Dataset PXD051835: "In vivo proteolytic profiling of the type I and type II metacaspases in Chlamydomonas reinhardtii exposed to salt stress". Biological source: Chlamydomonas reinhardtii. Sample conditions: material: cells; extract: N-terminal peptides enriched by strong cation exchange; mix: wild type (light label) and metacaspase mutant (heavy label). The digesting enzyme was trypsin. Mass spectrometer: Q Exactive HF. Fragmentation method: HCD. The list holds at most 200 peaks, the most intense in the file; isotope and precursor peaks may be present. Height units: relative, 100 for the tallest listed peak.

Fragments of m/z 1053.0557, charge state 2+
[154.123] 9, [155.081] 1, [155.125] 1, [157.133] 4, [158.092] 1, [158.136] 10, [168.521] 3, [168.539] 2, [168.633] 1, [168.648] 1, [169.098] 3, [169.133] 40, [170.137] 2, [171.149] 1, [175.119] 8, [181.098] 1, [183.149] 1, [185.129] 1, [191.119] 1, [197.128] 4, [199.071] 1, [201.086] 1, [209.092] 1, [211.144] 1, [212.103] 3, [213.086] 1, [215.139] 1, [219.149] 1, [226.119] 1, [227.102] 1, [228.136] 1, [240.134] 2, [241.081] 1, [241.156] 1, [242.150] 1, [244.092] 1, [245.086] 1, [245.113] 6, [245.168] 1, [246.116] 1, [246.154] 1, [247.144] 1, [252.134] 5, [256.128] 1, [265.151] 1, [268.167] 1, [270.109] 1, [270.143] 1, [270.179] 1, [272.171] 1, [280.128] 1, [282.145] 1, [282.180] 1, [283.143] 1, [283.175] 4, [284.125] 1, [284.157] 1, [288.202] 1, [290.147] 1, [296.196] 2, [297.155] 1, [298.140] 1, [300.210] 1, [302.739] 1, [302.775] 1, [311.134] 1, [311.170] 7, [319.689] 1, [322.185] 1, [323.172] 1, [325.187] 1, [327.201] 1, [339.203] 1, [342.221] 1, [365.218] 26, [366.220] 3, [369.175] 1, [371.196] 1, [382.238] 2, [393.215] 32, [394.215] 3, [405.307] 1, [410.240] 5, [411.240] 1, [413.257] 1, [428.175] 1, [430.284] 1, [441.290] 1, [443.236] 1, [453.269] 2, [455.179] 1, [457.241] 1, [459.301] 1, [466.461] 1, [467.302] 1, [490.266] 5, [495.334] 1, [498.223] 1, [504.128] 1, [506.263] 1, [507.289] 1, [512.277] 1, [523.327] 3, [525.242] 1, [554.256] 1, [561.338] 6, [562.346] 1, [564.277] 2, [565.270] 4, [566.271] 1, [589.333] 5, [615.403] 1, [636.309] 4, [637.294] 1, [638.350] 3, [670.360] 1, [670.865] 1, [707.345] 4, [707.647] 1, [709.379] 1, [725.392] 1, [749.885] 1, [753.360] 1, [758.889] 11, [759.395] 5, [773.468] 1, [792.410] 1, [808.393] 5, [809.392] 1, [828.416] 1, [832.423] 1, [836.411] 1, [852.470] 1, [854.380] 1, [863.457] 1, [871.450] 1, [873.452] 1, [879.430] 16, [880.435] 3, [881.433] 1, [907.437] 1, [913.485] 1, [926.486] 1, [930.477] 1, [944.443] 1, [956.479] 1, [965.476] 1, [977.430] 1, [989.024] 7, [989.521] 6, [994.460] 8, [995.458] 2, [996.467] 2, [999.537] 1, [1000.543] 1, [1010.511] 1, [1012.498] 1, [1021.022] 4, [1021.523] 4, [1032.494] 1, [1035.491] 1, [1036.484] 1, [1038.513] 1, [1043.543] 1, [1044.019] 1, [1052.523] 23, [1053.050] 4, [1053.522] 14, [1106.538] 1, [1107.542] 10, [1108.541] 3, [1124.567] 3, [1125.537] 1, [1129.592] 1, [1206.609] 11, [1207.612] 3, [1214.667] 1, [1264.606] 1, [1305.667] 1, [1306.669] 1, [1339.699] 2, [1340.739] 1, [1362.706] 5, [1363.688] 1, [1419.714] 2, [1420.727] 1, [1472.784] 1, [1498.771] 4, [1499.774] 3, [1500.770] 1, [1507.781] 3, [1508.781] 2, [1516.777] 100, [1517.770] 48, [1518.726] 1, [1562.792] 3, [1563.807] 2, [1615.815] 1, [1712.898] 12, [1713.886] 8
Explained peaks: 175.119: y1 +R, 322.185: y2 +F, 565.270: y5 +GDA, 636.309: y6 +A, 707.345: y7 +A, 808.393: y8 +T, 879.430: y9 +A, 994.460: y10 +D, 1107.542: y11 +L, 1206.609: y12 +V, 1305.667: y13 +V, 1362.706: y14 +G, 1419.714: y15 +G, 1516.777: y16 +P, 758.889: y16^2+, 913.485: y19^2+ +LPV, 209.092: b2 +[Gln->pyro-Glu]-QP, 280.128: b3 +A, 393.215: b4 +L, 490.266: b5 +P, 589.333: b6 +V, 1712.898: b19, 158.092: y1-17, 977.430: y10-17, 1498.771: y16-18, 749.885: y16-18^2+, 989.024: y21-17^2+, 725.392: b8-18, 181.098: a2, 252.134: a3, 365.218: a4, 561.338: a6, 1053.050: precursor^2+, 155.081: int(PG), 157.133: int(AL-28), 169.098: int(PA), 169.133: int(PV-28), 183.149: int(LP-28), 185.129: int(AL), 197.128: int(PV), 211.144: int(LP), 212.103: int(PGG), 244.092: int(AGD), 282.180: int(PAL), 311.170: int(VPGG), 410.240: int(PGGVV), 507.289: int(PVPGGV), 170.137: int(PV-28) isotope, 366.220: a4 isotope, 394.215: b4 isotope, 411.240: int(PGGVV) isotope, 562.346: a6 isotope, 566.271: y5 isotope, 759.395: y16^2+ isotope, 809.392: y8 isotope, 880.435: y9 isotope, 881.433: y9 2nd isotope, 989.521: y21-17^2+ isotope, 995.458: y10 isotope, 996.467: y10 2nd isotope, 1108.541: y11 isotope, 1207.612: y12 isotope, 1306.669: y13 isotope, 1420.727: y15 isotope, 1499.774: y16-18 isotope, 1500.770: y16-18 2nd isotope, 1517.770: y16 isotope
Best hit: [Gln->pyro-Glu]-QPALPVPGGVVLDATAAGDAFR 0.99
Modified residues: cyclisation to pyroglutamate on the N-terminus
Chemical formula: C95H149N25O29
Monoisotopic mass: 2104.0953 Da
Intensity explained: 69%
Cleavages seen: 19 of 21
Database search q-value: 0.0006
Precursor neutral mass: 2104.097 Da